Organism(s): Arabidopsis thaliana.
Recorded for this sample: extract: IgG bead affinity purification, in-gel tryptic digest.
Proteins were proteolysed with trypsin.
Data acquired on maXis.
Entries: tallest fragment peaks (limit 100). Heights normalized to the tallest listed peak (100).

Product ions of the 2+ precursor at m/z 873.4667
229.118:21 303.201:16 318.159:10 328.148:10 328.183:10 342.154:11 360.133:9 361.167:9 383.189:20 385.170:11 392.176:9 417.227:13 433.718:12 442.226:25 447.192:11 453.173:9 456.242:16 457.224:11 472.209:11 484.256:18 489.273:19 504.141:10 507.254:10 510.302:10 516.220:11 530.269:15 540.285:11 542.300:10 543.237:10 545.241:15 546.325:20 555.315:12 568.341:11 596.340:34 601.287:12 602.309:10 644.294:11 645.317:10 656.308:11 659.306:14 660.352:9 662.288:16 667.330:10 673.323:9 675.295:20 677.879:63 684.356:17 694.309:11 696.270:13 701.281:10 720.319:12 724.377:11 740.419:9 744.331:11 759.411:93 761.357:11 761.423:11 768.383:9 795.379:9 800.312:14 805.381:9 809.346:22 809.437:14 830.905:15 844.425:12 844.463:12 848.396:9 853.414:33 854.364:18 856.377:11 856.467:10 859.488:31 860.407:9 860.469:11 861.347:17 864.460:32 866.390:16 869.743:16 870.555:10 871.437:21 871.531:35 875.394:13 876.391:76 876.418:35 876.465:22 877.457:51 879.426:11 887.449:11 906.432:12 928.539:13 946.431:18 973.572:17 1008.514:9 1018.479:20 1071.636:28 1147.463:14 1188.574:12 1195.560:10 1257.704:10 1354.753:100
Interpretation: EVYPGEVLVVDKDGVK (probable)
Precursor error: -3.4 ppm | Share of listed intensity explained: 27% | Bond coverage: 7 of 15
Annotation:
229.118	b2+
303.201	y3+
383.189	internal PGEV
392.176	b3+
546.325	y5+
675.295	b6+
677.879	y13++
759.411	y14++
859.488	y8+
864.460	p-H2O++
887.449	b8+
1071.636	y10+
1257.704	y12+
1354.753	y13+